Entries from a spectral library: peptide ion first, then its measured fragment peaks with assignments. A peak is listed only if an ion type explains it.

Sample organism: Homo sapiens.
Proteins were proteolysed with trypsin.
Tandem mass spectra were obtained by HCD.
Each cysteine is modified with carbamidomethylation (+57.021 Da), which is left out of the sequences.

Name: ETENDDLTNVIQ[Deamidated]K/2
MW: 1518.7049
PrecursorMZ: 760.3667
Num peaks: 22
102.056 902 a1
129.103 532 y1-H2O
130.087 413 y1-NH3
147.113 762 y1
203.103 411 a2
213.088 744 b2-H2O
231.098 436 b2
258.145 460 y2-H2O
276.156 556 y2
342.131 365 b3-H2O
389.241 980 y3
488.309 307 y4
602.353 421 y5
686.227 216 b6-H2O
703.399 999 y6
816.481 393 y7
931.513 753 y8
1046.541 678 y9
1113.463 230 b10-H2O
1143.565 144 y10-NH3
1160.589 523 y10
1289.621 257 y11
Estimated confidence: 99%

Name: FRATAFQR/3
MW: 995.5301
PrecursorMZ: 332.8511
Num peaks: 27
112.088 27 R-NH3 immonium
120.082 999 F immonium
157.109 29 y1-H2O
158.093 31 y1-NH3
175.120 244 y1
217.114 27 y3-NH3 2+
225.628 115 y3 2+
229.630 96 b4-H2O 2+
265.148 21 b5-H2O 2+
276.136 40 int FQ
285.168 55 y2-H2O
286.151 275 y2-NH3
303.179 793 y2
347.220 47 a3
358.189 26 b3-NH3
375.216 81 b3
425.240 59 y7 2+
433.223 74 y3-NH3
448.268 146 a4
450.248 791 y3
458.253 261 b4-H2O
476.264 336 b4
503.274 113 y4-H2O
519.306 313 a5
521.285 232 y4
529.290 61 b5-H2O
547.301 427 b5
Estimated confidence: 99%

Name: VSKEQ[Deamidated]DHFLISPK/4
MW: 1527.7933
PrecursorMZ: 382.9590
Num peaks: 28
110.073 157 H immonium
120.082 527 F immonium
129.104 999 y1-H2O
130.088 100 y1-NH3
147.114 183 y1
157.099 63 y3-H2O 2+
159.114 51 a2
185.094 54 int SP
198.126 57 int SK-H2O
216.136 125 int SK
226.157 186 y2-H2O
244.168 650 y2
313.190 77 y3-H2O
331.201 478 y3
413.194 153 b7 2+
421.255 108 y7 2+
426.276 58 y4-H2O
444.286 228 y4
448.243 64 y11 3+
477.254 443 y12 3+
478.769 111 y8 2+
486.730 91 b8 2+
534.287 81 y9-H2O 2+
557.371 293 y5
598.808 368 y10-H2O 2+
607.812 341 y10 2+
704.442 234 y6
825.385 76 b7
Estimated confidence: 99%

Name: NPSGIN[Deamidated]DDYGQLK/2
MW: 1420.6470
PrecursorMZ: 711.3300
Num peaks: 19
101.071 114 Q immonium
129.102 664 y1-H2O
130.086 239 y1-NH3
136.075 999 Y immonium
147.112 566 y1
184.108 160 a2
195.075 144 b2-NH3
212.102 371 b2
260.196 271 y2
282.108 129 b3-NH3
339.129 148 b4-NH3
356.155 112 b4
608.340 245 y5
654.305 340 y12 2+
723.366 180 y6
838.387 188 y7
953.418 843 y8
1123.519 449 y10
1210.562 280 y11
Estimated confidence: 99%